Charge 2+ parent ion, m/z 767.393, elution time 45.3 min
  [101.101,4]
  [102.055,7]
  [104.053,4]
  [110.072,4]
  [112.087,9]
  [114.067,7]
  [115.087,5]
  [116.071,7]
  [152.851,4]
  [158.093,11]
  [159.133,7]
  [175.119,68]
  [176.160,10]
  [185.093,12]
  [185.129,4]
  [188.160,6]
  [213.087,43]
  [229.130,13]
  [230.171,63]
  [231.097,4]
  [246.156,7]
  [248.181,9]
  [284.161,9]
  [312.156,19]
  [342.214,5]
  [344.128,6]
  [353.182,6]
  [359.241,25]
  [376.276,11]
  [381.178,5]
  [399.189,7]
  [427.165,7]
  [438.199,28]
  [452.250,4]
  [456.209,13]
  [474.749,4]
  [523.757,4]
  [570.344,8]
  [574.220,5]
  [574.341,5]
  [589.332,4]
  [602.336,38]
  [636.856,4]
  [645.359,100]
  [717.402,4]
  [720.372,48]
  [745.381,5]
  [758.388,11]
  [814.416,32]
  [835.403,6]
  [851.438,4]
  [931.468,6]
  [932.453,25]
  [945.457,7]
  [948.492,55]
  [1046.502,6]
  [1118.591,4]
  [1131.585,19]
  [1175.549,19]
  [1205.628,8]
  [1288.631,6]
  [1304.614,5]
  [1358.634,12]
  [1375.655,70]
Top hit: (+42.01)-SDK(+229.16)PDMTEIAR - 0.99
Formula: C61[13C]4H109N16[15N]O23S
Bonds covered: 9 of 10
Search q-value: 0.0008
From protein: Thymosin beta (A0A669EI04)
Residues: 2-12
Residues the ladder does not order: S1-D2
Ion assignments:
  [101.101,4] [unknown]
  [102.055,7] [a1]
  [104.053,4] [M immonium]
  [110.072,4] [unknown]
  [112.087,9] [R-NH3 immonium]
  [114.067,7] [unknown]
  [115.087,5] [unknown]
  [116.071,7] [unknown]
  [152.851,4] [unknown]
  [158.093,11] [y1-NH3]
  [159.133,7] [unknown]
  [175.119,68] [y1]
  [176.160,10] [unknown]
  [185.093,12] [int. PD-CO]
  [185.129,4] [int. IA]
  [188.160,6] [unknown]
  [213.087,43] [int. PD]
  [229.130,13] [y2-NH3]
  [230.171,63] [whole tag]
  [231.097,4] [int. TE]
  [246.156,7] [y2]
  [248.181,9] [unknown]
  [284.161,9] [unknown]
  [312.156,19] [unknown]
  [342.214,5] [y3-NH3]
  [344.128,6] [int. PDM]
  [353.182,6] [unknown]
  [359.241,25] [y3]
  [376.276,11] [unknown]
  [381.178,5] [unknown]
  [399.189,7] [unknown]
  [427.165,7] [unknown]
  [438.199,28] [unknown]
  [452.250,4] [unknown]
  [456.209,13] [unknown]
  [474.749,4] [unknown]
  [523.757,4] [b7++]
  [570.344,8] [int. DK(+229.16)P]
  [574.220,5] [int. PDMTE]
  [574.341,5] [a3]
  [589.332,4] [y5]
  [602.336,38] [b3]
  [636.856,4] [unknown]
  [645.359,100] [y9++]
  [717.402,4] [unknown]
  [720.372,48] [y6]
  [745.381,5] [unknown]
  [758.388,11] [prec-H2O++]
  [814.416,32] [b5]
  [835.403,6] [y7]
  [851.438,4] [unknown]
  [931.468,6] [unknown]
  [932.453,25] [y8]
  [945.457,7] [b6]
  [948.492,55] [unknown]
  [1046.502,6] [b7]
  [1118.591,4] [unknown]
  [1131.585,19] [unknown]
  [1175.549,19] [b8]
  [1205.628,8] [unknown]
  [1288.631,6] [b9]
  [1304.614,5] [unknown]
  [1358.634,12] [unknown]
  [1375.655,70] [unknown]

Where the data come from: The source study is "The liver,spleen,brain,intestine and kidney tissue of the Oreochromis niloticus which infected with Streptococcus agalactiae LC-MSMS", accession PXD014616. The sample was prepared from Oreochromis niloticus niloticus. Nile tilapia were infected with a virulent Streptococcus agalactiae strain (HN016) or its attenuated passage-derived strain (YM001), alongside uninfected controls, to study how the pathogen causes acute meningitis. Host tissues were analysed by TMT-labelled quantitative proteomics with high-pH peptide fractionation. Conditions of this sample: fraction: 5. The proteins underwent trypsin digestion. Recorded with HCD fragmentation (instrument: Q Exactive).